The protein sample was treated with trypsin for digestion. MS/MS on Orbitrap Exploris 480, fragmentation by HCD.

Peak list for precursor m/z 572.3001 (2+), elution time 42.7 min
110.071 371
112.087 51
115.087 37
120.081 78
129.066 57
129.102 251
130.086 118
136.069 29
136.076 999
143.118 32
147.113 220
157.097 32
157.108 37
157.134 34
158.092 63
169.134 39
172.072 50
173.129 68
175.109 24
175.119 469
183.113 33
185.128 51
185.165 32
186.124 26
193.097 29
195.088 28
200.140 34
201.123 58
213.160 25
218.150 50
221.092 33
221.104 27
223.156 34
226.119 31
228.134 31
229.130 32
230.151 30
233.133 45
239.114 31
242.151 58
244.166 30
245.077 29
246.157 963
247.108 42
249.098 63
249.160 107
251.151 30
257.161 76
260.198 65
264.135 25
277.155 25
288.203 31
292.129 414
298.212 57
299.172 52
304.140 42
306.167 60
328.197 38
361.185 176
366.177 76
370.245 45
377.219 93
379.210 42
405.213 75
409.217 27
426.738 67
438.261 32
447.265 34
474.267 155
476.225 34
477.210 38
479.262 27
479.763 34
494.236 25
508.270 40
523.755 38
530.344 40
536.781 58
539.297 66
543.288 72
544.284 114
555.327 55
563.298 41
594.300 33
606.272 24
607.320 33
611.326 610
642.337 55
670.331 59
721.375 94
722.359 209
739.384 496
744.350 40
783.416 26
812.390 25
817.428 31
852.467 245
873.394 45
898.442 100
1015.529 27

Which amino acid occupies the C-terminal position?
Residue: arginine (R).

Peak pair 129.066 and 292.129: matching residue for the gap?
The observed gap, 163.063, agrees with the residue mass of tyrosine (Y), 163.063.

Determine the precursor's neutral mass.
The calculation (m/z − 1.00728) × 2 returns 1142.586 Da.

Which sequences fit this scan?
AGYIQHIDAR
Probability correct: 99%

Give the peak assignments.
mz,ion
136.076,Imm-Y
246.157,y2+
611.326,y5+
739.384,y6+
175.119,y1+
292.129,b3+
110.071,Imm-H
852.467,y7+
722.359,y6-NH3+
361.185,y3+
474.267,y4+
249.160,int. YI-CO
898.442,b8+
721.375,y6-H2O+
377.219,a4+
366.177,int. HID
405.213,b4+
426.738,y7++
158.092,y1-NH3+
306.167,y5++
670.331,b6+
242.151,int. IQ
536.781,y9++
129.066,b2+
642.337,a6+
112.087,Imm-R-NH3
379.210,int. IQH
563.298,precursor-H2O++
508.270,y8++
157.108,y1-H2O+
223.156,int. HI-CO
594.300,y5-NH3+
221.092,int. GY
229.130,y2-NH3+
251.151,int. HI
193.097,int. GY-CO
1015.529,y8+
783.416,b7+
277.155,int. YI
494.236,int. QHID
264.135,a3+

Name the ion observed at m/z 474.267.
Peak at m/z 474.267, assigned y4+: the last 4 residues (IDAR), charge 1+.

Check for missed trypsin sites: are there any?
No missed sites.

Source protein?
Pyrimidine-nucleoside phosphorylase (GQ588_07025, A0A857DI64), residues 342 to 351.

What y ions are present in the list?
y1, y2, y3, y4, y5, y6, y7, y8 and y9.